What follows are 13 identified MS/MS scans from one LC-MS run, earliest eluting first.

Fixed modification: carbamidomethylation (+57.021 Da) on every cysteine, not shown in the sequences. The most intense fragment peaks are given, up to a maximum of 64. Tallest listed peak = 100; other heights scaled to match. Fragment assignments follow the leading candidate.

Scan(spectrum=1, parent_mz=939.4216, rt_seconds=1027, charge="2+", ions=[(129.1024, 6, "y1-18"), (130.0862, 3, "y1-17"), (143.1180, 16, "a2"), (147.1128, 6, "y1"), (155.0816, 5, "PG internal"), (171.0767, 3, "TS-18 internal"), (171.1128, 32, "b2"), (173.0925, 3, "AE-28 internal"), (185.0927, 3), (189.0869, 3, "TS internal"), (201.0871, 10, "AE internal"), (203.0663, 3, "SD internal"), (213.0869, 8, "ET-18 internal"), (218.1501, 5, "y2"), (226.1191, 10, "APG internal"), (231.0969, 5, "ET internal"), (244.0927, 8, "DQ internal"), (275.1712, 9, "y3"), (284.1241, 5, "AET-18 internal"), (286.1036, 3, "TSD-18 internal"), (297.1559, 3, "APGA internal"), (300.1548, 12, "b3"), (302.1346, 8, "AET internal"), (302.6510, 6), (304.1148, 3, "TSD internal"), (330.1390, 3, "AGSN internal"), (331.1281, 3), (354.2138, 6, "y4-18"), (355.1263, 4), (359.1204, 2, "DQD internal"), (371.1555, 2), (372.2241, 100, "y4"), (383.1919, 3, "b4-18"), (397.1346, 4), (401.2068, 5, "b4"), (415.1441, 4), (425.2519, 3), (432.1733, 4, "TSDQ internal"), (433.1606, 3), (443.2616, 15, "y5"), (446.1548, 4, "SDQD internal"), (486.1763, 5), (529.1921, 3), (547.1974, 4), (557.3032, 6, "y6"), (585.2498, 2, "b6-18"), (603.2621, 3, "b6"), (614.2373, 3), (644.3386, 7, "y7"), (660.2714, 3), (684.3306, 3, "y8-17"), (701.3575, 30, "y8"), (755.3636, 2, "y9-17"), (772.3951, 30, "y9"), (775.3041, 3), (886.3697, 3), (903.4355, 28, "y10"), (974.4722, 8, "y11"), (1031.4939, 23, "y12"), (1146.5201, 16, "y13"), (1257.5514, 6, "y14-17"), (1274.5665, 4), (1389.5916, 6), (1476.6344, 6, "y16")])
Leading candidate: VAETSDQDGAMAGSNAPGAK as its M+1 isotope - high
Explained intensity: 88%
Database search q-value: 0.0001
Residues whose order the peaks leave open: V1-A2, S5-D6

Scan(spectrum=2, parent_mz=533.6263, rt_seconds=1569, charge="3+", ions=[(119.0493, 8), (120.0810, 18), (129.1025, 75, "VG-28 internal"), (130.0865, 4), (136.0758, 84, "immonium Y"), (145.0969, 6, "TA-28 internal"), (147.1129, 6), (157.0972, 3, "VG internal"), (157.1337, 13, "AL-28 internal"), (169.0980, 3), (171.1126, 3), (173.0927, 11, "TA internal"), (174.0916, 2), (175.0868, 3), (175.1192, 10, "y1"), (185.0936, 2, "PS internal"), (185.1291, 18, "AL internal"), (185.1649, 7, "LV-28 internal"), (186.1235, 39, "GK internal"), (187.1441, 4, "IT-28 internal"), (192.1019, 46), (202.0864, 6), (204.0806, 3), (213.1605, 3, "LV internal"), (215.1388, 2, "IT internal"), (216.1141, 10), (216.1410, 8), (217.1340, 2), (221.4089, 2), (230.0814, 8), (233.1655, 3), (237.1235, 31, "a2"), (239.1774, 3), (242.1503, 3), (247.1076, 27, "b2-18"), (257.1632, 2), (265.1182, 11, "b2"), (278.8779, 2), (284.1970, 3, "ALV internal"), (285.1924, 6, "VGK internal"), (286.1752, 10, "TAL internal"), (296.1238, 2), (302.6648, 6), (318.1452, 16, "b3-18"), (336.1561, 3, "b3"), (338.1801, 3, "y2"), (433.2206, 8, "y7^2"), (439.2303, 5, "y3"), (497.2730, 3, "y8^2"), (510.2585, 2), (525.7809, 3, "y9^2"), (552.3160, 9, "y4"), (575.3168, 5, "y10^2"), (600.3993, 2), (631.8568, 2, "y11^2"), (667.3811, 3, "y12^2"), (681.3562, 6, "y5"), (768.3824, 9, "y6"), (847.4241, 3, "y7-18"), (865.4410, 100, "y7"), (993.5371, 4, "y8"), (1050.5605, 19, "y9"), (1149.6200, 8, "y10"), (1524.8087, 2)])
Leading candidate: YTALVGKPSEITYR as its M+1 isotope - high
Explained intensity: 78%
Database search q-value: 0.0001
Residues whose order the peaks leave open: Y1-T2

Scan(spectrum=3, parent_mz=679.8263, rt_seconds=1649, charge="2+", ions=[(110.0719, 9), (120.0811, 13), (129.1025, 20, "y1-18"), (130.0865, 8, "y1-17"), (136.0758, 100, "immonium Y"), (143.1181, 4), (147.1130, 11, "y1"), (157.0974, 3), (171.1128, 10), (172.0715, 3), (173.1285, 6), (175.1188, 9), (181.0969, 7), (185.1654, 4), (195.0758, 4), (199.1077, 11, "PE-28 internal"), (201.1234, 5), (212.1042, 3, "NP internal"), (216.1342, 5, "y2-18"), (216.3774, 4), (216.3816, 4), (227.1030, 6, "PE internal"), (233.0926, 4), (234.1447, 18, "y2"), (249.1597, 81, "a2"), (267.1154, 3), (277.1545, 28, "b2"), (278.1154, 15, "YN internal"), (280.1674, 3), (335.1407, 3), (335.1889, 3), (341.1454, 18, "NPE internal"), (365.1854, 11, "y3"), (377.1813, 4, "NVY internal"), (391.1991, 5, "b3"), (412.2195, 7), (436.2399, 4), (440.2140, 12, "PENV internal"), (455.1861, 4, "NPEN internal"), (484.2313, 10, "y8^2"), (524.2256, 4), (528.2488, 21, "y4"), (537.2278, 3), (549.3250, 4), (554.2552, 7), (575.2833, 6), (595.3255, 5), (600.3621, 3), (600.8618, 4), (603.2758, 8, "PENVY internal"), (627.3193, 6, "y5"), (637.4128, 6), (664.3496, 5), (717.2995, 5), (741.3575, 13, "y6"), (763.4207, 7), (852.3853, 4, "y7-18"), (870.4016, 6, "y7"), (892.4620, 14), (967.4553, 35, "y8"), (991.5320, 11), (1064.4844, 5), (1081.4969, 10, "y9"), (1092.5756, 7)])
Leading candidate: LYNPENVYMSK as its M+1 isotope - high
Explained intensity: 69%
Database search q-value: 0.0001
Residues whose order the peaks leave open: L1-Y2

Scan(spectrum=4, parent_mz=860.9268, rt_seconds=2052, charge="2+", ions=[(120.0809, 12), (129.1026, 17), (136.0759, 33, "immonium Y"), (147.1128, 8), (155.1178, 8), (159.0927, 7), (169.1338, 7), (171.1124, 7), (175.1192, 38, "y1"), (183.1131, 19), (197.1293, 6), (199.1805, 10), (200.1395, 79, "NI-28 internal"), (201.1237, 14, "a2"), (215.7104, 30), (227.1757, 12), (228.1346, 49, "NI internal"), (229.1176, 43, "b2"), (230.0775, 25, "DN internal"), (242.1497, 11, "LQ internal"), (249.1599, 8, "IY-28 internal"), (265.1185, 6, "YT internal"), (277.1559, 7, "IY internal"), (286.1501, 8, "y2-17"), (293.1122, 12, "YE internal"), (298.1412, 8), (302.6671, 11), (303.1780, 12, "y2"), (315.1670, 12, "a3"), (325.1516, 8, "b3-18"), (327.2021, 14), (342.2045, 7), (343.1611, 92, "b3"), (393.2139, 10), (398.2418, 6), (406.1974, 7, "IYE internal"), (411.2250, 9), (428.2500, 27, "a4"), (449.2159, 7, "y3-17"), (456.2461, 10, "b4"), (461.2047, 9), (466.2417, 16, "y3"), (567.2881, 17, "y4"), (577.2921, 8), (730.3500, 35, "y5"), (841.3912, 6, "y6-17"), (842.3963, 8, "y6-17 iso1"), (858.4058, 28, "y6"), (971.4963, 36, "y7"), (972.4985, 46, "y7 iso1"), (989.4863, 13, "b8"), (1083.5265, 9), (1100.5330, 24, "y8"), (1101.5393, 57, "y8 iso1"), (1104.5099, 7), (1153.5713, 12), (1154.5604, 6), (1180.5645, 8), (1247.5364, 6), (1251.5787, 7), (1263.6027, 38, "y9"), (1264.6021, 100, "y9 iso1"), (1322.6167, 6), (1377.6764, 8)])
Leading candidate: LDNIYELQYTYQR as its M+2 isotope - high
Explained intensity: 76%
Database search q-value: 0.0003
Residues whose order the peaks leave open: L1-D2

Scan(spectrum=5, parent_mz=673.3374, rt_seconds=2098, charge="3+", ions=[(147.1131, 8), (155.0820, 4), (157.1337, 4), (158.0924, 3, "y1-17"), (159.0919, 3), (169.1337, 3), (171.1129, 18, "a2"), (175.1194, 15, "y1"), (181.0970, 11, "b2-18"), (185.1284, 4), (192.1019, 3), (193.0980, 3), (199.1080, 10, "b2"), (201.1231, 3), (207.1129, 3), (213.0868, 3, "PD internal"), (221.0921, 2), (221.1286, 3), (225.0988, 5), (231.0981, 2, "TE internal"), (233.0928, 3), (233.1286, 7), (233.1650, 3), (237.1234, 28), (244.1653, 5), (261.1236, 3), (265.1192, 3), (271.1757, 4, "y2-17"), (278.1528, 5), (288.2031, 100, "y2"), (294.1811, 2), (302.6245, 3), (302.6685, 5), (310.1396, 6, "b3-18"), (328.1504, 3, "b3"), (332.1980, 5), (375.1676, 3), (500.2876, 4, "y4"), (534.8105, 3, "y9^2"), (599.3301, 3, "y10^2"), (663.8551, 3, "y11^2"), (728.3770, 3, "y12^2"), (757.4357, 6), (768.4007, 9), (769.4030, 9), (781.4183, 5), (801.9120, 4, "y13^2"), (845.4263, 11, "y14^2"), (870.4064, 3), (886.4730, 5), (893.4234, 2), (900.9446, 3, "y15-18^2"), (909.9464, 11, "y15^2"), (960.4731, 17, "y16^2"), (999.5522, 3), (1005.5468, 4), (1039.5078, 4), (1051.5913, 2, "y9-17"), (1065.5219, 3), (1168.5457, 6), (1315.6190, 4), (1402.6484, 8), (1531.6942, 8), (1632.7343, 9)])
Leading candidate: PTESFEEEGLERIPDLR as its M+1 isotope - high
Explained intensity: 53%
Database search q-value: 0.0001
Residues whose order the peaks leave open: G9-I13, P14-D15

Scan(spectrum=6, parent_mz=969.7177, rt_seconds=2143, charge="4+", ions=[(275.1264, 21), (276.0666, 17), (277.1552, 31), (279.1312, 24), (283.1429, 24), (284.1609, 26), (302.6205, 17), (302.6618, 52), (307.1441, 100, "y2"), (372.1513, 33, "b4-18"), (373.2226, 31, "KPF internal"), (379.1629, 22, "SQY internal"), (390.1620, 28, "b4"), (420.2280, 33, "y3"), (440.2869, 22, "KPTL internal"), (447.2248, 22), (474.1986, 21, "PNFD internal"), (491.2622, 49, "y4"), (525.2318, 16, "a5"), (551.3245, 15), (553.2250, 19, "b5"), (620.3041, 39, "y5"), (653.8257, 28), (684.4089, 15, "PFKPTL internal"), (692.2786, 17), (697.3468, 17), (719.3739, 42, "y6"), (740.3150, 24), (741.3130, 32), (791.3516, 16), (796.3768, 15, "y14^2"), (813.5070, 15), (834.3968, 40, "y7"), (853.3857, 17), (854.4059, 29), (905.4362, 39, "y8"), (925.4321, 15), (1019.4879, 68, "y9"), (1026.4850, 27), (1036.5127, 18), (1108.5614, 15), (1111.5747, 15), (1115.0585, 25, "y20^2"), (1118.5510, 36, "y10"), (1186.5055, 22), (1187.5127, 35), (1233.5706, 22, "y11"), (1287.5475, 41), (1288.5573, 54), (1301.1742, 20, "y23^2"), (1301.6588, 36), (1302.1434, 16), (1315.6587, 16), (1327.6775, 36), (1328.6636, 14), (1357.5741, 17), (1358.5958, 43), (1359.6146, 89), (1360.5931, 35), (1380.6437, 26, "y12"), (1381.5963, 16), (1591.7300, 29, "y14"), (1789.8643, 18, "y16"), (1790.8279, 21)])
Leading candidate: SSSQYFDCNGKPFKPTLKPTPNFDVNADVEALCK as its M+1 isotope - fairly high or SSSQYFDCN[Deamidated]GKPFKPTLKPTPNFDVNADVEALCK - very low
Either deamidation, or the instrument picked a heavier isotope.
Explained intensity: 44%
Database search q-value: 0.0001
Residues whose order the peaks leave open: S1-Q4, F6-K11, P12-K14, P15-K18, P19-T20, P21-N22, C33-K34

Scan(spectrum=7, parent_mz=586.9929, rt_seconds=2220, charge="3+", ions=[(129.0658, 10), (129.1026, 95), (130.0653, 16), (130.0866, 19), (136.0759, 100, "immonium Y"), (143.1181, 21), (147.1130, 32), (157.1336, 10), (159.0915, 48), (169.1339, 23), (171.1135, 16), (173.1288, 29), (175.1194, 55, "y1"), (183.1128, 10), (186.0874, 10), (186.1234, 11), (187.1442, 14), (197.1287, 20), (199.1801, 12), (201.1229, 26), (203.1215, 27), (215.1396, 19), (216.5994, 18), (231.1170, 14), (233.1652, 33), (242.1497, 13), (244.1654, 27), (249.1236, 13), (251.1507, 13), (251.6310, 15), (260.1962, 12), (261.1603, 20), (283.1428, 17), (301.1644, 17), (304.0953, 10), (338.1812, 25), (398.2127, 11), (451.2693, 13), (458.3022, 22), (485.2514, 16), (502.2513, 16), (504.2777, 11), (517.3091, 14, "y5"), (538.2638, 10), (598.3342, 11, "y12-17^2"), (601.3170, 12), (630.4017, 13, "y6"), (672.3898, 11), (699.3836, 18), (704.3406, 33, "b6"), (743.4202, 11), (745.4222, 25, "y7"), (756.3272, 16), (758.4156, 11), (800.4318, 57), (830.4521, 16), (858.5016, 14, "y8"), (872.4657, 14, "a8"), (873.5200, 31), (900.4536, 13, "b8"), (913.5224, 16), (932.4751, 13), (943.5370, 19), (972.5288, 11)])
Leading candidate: REPYTGPVIDLSAALR as its M+1 isotope - fairly high
Explained intensity: 22%
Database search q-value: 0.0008
Residues whose order the peaks leave open: R1-G6, P7-V8, S12-L15

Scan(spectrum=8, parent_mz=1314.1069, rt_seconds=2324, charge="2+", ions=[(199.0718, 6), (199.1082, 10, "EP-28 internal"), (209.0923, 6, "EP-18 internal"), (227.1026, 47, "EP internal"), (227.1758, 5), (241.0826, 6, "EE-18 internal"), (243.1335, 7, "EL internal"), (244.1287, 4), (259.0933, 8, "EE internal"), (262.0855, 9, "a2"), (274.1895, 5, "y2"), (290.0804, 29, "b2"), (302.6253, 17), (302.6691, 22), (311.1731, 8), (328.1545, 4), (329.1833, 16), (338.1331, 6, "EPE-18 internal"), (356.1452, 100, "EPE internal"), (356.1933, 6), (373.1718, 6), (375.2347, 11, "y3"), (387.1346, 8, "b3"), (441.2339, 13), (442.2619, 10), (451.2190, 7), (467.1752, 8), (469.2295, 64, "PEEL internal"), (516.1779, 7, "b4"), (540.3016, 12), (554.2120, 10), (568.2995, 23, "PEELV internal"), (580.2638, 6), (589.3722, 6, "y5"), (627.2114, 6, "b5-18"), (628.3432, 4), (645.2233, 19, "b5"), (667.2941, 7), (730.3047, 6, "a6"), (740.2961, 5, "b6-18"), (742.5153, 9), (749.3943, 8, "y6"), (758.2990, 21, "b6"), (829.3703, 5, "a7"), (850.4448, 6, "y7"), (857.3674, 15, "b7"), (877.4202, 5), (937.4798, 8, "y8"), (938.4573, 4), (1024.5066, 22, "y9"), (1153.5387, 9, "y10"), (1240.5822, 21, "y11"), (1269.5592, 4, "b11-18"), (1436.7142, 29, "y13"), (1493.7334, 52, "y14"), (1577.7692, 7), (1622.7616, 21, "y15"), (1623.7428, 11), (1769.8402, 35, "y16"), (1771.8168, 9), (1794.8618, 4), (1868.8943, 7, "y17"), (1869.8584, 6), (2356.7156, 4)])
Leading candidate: CEPEELVFEGPVSESSTCTLTVR as its M+1 isotope - high
Explained intensity: 74%
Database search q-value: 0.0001
Residues whose order the peaks leave open: C1-E2, P11-V12, T19-L20, V22-R23

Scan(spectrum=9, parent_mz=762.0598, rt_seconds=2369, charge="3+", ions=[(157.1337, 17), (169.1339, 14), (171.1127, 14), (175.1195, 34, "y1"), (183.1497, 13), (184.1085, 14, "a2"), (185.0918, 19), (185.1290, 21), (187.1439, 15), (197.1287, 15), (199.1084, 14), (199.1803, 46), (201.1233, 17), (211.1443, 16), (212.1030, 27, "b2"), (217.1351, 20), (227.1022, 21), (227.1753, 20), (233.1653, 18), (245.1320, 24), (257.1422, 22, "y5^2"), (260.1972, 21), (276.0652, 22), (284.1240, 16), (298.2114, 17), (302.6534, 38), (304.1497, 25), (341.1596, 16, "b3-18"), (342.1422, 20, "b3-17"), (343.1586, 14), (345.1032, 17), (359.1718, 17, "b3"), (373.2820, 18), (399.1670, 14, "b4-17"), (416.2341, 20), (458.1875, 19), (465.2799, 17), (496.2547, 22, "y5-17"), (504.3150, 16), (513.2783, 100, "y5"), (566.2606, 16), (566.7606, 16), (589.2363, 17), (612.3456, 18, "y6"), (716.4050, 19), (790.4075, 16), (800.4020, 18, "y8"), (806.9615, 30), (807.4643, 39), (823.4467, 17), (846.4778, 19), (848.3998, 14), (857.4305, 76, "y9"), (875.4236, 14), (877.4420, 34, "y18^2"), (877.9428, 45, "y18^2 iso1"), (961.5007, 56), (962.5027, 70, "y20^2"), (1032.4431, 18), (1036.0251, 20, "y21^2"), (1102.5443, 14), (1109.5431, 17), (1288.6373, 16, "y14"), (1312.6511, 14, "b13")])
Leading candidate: NPFGLPRPDGFGGIGGMVPPGSR as its M+2 isotope - fairly high
Explained intensity: 40%
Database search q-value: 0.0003
Residues whose order the peaks leave open: N1-P2, G4-L5, P6-D9, G10-G13, G16-M17, P19-S22

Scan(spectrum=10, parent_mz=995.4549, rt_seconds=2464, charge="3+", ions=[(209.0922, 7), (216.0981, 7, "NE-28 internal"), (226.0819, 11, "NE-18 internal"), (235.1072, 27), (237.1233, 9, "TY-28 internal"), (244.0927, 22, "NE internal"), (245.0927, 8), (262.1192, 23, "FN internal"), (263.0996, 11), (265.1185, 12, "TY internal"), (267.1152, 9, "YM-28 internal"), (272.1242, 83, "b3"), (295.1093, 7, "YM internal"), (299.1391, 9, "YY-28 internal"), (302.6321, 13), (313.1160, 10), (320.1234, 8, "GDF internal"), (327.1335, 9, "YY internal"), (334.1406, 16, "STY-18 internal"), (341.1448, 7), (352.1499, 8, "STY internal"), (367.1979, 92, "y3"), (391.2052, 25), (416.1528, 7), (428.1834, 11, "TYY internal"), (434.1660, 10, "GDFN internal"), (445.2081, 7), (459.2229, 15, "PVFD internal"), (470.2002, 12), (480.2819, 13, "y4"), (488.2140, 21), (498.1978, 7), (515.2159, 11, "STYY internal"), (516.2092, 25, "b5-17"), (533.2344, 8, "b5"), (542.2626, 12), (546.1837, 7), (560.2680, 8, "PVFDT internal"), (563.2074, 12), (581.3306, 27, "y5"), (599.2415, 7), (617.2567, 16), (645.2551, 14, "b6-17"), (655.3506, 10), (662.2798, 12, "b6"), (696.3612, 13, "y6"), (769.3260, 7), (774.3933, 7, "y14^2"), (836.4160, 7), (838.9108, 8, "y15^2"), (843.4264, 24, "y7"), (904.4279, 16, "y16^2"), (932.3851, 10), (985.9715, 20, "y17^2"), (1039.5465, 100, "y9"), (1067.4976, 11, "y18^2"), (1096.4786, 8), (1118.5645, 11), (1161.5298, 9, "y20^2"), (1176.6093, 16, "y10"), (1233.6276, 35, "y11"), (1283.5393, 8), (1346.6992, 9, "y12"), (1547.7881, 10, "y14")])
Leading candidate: VGDFNESTYYMESNLGHPVFDTIYGK as its M+1 isotope - high
Explained intensity: 73%
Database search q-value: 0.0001
Residues whose order the peaks leave open: V1-D3, F4-N5, S7-T8, S13-N14, P18-V19, Y24-K26

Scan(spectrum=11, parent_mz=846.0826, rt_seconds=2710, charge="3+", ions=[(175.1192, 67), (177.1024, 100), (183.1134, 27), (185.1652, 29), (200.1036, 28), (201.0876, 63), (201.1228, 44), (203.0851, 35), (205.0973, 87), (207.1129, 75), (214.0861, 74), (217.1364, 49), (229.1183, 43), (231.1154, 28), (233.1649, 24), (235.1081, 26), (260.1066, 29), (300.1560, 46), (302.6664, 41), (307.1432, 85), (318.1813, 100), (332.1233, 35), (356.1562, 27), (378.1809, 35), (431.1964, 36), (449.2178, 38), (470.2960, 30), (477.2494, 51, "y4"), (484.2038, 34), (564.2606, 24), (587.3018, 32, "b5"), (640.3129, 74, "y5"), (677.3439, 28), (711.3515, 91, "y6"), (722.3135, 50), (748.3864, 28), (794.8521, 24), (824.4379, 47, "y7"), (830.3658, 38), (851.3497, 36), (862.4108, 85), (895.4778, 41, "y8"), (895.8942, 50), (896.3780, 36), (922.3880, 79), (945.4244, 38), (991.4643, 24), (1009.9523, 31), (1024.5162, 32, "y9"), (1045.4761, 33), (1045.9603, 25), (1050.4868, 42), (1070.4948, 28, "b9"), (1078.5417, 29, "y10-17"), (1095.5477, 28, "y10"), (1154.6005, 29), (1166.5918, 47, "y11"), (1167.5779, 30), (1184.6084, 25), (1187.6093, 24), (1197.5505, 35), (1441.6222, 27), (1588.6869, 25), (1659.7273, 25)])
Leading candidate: DKELTPEEQWIAAEAIAYGCIK as its M+1 isotope - fairly high or DKELTPEEQ[Deamidated]WIAAEAIAYGCIK - very low
Either deamidation, or the instrument picked a heavier isotope.
Explained intensity: 18%
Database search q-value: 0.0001
Residues whose order the peaks leave open: D1-T5, P6-Q9, W10-I11, G19-K22

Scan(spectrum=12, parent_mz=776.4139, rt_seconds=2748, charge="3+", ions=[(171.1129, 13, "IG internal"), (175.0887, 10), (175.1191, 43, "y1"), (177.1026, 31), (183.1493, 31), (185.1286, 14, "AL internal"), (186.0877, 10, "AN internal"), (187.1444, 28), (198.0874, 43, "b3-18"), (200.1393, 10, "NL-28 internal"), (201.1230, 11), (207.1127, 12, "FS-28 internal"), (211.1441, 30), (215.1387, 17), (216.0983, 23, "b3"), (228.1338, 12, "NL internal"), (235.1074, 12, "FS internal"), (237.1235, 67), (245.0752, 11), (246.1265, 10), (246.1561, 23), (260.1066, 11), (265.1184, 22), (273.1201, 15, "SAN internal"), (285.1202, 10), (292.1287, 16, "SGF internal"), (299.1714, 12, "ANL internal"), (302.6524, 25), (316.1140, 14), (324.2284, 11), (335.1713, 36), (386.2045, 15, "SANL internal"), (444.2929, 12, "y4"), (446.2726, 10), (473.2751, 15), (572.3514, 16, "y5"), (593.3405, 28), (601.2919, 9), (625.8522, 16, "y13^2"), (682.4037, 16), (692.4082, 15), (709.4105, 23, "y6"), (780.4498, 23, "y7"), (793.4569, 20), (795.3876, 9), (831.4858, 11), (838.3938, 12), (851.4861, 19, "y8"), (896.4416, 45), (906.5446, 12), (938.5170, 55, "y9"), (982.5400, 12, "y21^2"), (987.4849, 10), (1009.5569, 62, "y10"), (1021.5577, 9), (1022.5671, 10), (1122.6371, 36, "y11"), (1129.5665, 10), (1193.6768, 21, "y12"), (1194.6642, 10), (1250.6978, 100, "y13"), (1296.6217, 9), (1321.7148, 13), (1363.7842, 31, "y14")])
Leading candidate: ASGFSGASANLIGALASAAHQGLVR as its M+1 isotope - high
Explained intensity: 50%
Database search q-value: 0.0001
Residues whose order the peaks leave open: A1-G3, S5-L11, G22-V24

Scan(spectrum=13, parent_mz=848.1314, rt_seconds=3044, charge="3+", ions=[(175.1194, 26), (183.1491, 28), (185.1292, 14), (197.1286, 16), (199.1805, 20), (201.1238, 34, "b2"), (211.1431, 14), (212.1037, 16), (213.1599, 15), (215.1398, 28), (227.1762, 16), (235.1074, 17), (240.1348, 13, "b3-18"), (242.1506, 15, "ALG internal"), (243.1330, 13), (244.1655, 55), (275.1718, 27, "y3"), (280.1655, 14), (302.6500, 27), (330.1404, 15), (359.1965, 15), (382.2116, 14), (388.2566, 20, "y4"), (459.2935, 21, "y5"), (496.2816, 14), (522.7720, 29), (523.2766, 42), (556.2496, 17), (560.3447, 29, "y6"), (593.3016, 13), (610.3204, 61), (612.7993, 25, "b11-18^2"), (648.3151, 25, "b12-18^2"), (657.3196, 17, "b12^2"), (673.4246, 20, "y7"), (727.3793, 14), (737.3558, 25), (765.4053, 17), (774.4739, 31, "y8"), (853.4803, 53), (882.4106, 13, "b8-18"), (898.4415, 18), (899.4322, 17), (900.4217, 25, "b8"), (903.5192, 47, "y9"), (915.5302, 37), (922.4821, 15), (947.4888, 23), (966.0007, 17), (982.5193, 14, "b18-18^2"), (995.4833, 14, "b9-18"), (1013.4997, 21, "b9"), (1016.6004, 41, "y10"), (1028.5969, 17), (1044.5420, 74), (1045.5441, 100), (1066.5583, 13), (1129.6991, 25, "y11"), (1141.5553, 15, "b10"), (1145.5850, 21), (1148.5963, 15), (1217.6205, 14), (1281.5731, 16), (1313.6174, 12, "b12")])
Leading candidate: ISGCLHMTIQTAVLIETLTALGAK as its M+1 isotope - high
Explained intensity: 33%
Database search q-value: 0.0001
Residues whose order the peaks leave open: I1-S2, G3-T8, T11-A12, G22-K24

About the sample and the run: The analysed material came from Echinococcus multilocularis. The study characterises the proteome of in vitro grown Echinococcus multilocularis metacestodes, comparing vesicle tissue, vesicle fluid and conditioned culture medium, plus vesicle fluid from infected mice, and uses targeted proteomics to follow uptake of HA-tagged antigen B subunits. Sample details: material: metacestode vesicle tissue; method: nanoLC C18, Q Exactive, data-dependent label-free. The enzyme used for digestion was trypsin. The fragments were produced by HCD.